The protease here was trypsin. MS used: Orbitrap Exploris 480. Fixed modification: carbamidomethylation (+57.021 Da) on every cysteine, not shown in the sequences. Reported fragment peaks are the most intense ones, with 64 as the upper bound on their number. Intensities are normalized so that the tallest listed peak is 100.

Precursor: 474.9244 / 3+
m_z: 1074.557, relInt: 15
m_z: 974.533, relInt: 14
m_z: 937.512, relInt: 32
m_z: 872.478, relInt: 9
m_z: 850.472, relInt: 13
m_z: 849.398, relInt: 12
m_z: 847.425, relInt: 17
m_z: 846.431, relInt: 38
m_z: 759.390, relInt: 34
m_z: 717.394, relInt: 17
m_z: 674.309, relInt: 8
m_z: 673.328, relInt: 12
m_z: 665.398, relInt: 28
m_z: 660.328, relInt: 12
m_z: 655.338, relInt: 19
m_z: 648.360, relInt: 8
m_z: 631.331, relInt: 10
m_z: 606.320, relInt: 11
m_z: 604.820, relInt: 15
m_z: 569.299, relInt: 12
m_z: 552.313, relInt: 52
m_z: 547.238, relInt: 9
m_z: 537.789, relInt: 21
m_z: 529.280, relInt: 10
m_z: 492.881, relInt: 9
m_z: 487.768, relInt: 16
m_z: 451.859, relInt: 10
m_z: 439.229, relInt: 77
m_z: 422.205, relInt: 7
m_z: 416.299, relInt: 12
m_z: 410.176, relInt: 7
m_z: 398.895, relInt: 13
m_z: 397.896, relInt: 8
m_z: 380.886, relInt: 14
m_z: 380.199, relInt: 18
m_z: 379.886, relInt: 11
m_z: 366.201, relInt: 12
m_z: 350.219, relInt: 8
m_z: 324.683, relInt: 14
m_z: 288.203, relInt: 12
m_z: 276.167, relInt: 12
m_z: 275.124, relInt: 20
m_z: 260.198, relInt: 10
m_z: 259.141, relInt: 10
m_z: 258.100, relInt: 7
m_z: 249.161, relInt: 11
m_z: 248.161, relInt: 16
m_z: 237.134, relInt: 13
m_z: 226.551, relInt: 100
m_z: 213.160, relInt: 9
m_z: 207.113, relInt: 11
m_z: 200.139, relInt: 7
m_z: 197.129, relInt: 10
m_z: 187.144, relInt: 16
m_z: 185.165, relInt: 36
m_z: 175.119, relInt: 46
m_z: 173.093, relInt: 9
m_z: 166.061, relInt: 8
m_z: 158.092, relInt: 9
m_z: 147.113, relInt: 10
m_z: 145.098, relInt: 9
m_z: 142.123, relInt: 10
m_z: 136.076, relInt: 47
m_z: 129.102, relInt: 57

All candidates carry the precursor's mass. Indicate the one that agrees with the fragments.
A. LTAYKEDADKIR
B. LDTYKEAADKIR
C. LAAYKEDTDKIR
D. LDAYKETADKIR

Candidate A, LTAYKEDADKIR.

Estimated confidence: 99%
Marked peaks: y1 = 175.119, y2 = 288.203, y3 = 416.299, y6 = 717.394, y7 = 846.431, y8 = 974.533, y8 2+ = 487.768, y9 2+ = 569.299, y10 2+ = 604.820, y11 2+ = 655.338, y1-NH3 = 158.092, y3-NH3 2+ = 200.139, b2-H2O = 197.129, a2 = 187.144, imm Y = 136.076
Further peaks fit a co-eluting peptide: IVHHSGQLIYTR [z=3] - b2 = 213.160, y2 = 276.167, b3 = 350.219, y3 = 439.229, y4 = 552.313, b6 = 631.331, y5 = 665.398, b7 = 759.390, b8 = 872.478, y8 = 937.512